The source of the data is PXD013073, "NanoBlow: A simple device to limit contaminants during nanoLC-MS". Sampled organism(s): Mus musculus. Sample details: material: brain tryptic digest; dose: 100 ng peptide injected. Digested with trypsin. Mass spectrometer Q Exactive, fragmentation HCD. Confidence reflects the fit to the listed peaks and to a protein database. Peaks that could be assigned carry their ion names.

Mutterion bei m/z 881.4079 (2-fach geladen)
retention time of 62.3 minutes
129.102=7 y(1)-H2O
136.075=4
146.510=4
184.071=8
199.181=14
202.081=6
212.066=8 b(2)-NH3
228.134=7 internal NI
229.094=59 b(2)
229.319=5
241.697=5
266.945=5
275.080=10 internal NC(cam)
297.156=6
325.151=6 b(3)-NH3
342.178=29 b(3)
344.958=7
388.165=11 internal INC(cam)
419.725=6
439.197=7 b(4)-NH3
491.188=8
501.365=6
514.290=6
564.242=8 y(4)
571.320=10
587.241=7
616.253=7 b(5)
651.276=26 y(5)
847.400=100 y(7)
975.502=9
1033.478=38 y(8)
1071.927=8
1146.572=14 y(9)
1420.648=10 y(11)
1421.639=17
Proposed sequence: NNINC(cam)LWPVSC(cam)QEK
Confidence in the match: 0.99
Formula: C74H116N22O24S2
Mass error: +2.2 ppm
Cleavages seen: 7 of 13
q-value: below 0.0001
Protein's organism: Mus musculus
Residues the ladder does not order: N4-C5, P8-V9, C11-K14